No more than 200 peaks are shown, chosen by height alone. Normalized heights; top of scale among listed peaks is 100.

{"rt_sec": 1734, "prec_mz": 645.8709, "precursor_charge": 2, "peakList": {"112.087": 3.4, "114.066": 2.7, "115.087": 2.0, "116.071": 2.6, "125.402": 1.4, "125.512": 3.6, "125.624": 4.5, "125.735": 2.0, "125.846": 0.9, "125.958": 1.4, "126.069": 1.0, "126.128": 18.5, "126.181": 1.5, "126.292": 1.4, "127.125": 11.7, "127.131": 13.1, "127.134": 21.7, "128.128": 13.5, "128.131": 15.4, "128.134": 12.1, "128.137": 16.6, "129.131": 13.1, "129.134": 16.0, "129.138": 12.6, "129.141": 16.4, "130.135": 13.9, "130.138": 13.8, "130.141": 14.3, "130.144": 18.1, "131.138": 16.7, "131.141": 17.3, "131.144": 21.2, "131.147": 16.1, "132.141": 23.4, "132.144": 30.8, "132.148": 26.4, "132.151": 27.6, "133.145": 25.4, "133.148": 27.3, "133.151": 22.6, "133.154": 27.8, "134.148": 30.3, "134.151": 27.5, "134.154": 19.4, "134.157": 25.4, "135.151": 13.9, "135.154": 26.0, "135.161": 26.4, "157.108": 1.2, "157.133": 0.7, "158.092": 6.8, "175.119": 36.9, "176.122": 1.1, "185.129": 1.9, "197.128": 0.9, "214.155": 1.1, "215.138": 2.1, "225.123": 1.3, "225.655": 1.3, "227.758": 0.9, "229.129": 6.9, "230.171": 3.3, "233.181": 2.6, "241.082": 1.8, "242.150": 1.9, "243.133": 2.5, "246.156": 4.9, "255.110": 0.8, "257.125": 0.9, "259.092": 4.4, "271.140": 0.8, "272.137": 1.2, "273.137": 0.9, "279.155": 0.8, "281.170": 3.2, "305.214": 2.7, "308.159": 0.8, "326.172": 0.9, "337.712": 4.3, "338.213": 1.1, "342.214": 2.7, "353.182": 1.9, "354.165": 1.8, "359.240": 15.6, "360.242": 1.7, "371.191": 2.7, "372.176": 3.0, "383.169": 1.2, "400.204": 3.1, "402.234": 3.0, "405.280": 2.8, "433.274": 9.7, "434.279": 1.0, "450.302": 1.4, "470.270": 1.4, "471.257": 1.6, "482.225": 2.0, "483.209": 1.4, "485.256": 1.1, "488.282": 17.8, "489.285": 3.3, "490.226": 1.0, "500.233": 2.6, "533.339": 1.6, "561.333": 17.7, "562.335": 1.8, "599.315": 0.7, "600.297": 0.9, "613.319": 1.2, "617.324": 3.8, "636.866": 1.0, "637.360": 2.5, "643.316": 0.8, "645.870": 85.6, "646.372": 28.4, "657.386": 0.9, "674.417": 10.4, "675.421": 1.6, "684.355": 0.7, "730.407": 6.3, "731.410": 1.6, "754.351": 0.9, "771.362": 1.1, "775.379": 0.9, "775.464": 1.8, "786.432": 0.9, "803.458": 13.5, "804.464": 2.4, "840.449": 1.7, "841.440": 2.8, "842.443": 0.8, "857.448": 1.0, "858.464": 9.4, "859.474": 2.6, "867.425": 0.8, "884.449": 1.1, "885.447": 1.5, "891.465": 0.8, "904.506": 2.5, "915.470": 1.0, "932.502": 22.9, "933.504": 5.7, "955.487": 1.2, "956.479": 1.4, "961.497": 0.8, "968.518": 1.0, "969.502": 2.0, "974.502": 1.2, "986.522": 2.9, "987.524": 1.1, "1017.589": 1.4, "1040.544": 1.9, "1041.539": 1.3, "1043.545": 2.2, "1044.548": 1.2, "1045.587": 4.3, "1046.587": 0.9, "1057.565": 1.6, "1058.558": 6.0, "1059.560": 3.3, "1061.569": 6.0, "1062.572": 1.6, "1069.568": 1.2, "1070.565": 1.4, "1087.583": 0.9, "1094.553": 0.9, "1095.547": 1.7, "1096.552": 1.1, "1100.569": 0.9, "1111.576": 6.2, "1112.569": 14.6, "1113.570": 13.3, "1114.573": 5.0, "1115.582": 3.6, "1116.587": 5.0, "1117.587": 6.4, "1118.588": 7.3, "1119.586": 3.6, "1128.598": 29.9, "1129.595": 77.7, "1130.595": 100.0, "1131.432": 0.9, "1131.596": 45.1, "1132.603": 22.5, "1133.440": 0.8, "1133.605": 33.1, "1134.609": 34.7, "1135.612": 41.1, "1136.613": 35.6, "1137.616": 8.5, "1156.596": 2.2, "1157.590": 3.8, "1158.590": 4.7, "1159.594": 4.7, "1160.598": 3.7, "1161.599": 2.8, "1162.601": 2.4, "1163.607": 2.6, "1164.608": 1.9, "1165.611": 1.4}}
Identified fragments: y1 at 175.119, y2 at 246.156, y3 at 359.240, y4 at 488.282, y5 at 617.324, y6 at 730.407, y7 at 858.464, b1 at 433.274, b2 at 561.333, b3 at 674.417, b4 at 803.458, b5 at 932.502, b6 at 1045.587, y1-18 at 157.108, y1-17 at 158.092, y2-17 at 229.129, y3-17 at 342.214, y4-18 at 470.270, y4-17 at 471.257, y5-18 at 599.315, y5-17 at 600.297, y7-18 at 840.449, y7-17 at 841.440, b3-17 at 657.386, b4-17 at 786.432, b5-17 at 915.470, a1 at 405.280, a2 at 533.339, a4 at 775.464, a5 at 904.506, a6 at 1017.589, parent-18^2+ at 636.866, parent-17^2+ at 637.360, parent^2+ at 645.870, internal QLE-18 at 353.182, internal LEE-18 at 354.165, internal QLE at 371.191, internal LEE at 372.176, internal QLEE at 500.233, R-17 immonium at 112.087, whole tag at 305.214, tag reporter at 126.128, tag reporter at 127.125, tag reporter at 127.131, tag reporter at 127.134, tag reporter at 128.128, tag reporter at 128.131, tag reporter at 128.134, tag reporter at 128.137, tag reporter at 129.131, tag reporter at 129.134, tag reporter at 129.138, tag reporter at 129.141, tag reporter at 130.135, tag reporter at 130.138, tag reporter at 130.141, tag reporter at 130.144, tag reporter at 131.138, tag reporter at 131.141, tag reporter at 131.144, tag reporter at 131.147, tag reporter at 132.141, tag reporter at 132.144, tag reporter at 132.148, tag reporter at 132.151, tag reporter at 133.145, tag reporter at 133.148, tag reporter at 133.151, tag reporter at 133.154, tag reporter at 134.148, tag reporter at 134.151, tag reporter at 134.154, tag reporter at 134.157, tag reporter at 135.151, tag reporter at 135.154, tag reporter at 135.161, y1 iso1 at 176.122, y3 iso1 at 360.242, b1 iso1 at 434.279, y4 iso1 at 489.285, b2 iso1 at 562.335, parent^2+ iso1 at 646.372, b3 iso1 at 675.421, y6 iso1 at 731.410, b4 iso1 at 804.464, y7-17 iso1 at 842.443, y7 iso1 at 859.474, b5 iso1 at 933.504, b6 iso1 at 1046.587
Candidates: {"[+304.2071]-QQLEELAR": 0.99}
Modified residues: a TMTpro tag on the N-terminus; Formula: C49[13C]7H96N14[15N]2O18; Calculated monoisotopic mass: 1289.7264 Da; Precursor error: +0.7 ppm; Share of listed intensity explained: 62%; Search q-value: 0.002; Protein match: Glutathione synthetase (GSS, P48637); Location: 13-20; Taxon: Homo sapiens; Stretches of unproven order: none

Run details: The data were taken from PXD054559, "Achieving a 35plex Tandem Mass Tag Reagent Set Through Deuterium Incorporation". The sample is from Homo sapiens. Sample details: material: cells. Proteins were cut into peptides with trypsin. The method of fragmentation was HCD.